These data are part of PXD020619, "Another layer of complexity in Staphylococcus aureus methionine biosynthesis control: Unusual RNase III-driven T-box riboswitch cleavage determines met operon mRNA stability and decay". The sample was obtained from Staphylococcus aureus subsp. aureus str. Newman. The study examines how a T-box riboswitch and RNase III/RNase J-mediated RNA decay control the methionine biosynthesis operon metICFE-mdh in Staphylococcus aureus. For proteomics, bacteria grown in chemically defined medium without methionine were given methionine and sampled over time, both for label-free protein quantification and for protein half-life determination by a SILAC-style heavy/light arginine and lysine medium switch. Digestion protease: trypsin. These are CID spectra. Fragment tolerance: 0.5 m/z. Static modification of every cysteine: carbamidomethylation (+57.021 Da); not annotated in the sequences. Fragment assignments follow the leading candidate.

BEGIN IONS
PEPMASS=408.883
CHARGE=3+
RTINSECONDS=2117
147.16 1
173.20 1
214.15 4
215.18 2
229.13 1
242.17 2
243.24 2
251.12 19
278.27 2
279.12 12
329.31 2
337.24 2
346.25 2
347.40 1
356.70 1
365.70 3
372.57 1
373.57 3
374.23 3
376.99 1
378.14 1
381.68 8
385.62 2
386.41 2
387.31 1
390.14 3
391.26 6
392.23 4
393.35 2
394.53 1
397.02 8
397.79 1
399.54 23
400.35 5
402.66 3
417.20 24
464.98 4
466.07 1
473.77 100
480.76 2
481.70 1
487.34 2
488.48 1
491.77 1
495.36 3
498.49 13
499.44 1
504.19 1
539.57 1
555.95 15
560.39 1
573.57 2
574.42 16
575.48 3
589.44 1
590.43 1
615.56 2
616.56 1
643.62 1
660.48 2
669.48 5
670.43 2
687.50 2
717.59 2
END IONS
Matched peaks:
  495.36 y4
  381.68 y6++ +TR[Label:13C(6)15N(4)]
  417.20 y7++ +A
  473.77 y8++ +L
  279.12 b2 +DY
  365.70 b6++
  374.23 b3-H2O
  251.12 a2
Assignment: DYLATR[Label:13C(6)15N(4)]PNEK[Label:13C(6)15N(2)], probability 0.98
Calculated mass: 1223.6265 Da | Share of listed intensity explained: 49% | Bond coverage: 4 of 9 | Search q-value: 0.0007 | Source protein: 3-hydroxy-3-methylglutaryl coenzyme A synthase (mvaS, A0A0H3KAI2) | Protein positions: 123-132 | Order not shown by the fragments: D1-Y2, T5-R6, P7-K10